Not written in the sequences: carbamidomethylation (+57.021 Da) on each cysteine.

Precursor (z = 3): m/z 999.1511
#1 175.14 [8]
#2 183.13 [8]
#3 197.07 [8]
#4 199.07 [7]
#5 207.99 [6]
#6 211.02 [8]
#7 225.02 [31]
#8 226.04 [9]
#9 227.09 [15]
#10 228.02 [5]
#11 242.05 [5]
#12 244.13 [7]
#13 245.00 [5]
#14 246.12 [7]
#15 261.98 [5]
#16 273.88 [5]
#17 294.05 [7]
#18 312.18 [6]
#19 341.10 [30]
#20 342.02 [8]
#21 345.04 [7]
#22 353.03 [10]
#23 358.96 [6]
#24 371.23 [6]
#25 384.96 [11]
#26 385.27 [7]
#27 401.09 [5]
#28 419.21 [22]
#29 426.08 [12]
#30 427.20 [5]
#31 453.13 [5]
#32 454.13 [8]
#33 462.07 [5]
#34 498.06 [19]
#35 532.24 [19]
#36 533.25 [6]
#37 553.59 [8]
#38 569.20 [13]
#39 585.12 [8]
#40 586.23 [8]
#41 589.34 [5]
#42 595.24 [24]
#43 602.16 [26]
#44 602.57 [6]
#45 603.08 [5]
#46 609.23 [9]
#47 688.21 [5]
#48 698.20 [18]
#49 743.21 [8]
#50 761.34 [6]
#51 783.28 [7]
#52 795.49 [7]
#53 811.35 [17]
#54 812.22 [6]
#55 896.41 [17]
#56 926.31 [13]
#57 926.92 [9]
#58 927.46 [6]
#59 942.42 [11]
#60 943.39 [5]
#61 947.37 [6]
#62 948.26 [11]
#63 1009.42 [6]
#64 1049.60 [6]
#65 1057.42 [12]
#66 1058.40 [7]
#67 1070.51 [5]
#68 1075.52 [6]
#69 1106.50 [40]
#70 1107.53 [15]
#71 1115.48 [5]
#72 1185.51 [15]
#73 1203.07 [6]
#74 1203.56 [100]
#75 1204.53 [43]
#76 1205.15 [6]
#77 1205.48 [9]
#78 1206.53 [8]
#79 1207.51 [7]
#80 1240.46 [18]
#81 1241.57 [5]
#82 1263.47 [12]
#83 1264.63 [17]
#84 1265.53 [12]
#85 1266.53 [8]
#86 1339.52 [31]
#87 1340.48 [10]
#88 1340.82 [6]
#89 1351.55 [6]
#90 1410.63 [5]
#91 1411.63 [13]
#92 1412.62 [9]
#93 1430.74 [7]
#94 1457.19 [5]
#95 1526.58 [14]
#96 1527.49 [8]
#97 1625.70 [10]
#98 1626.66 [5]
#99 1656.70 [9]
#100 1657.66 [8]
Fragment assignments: 261.98 y_2; 462.07 y_4; 609.23 y_5; 896.41 y_8; 1009.42 y_9; 1106.50 y_10; 1203.56 y_11; 602.16 y_11++; 1430.74 y_13; 1656.70 y_15; 225.02 b_2; 384.96 b_3; 498.06 b_4; 569.20 b_5; 698.20 b_6; 811.35 b_7; 926.31 b_8; 585.12 b_10++; 1240.46 b_11; 1339.52 b_12; 244.13 y_2-H2O; 1205.15 y_22-H2O++; 197.07 a_2; 812.22 b_7 13C; 1107.53 y_10 13C; 1204.53 y_11 13C; 1241.57 b_11 13C; 1340.48 b_12 13C; 1657.66 y_15 13C
Best candidate: SHCIAEIDKDAVPENLPPLTADFAEDK
Estimated probability: 99%
Modified residues: only the fixed ones
Molecular formula: C130H203N33O46S
Calculated mass: 2994.4281 Da
Precursor error: +1.1 ppm
Matched intensity: 45%
Backbone bonds with an ion: 18 of 26
Residues the ladder does not order: S1-H2, K9-D10, P13-E14, N15-L16, T20-D22, A24-E25, D26-K27

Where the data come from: The proteins had been digested by trypsin. Fragmented using HCD. Low-resolution MS/MS; allow 0.5 m/z on fragment masses.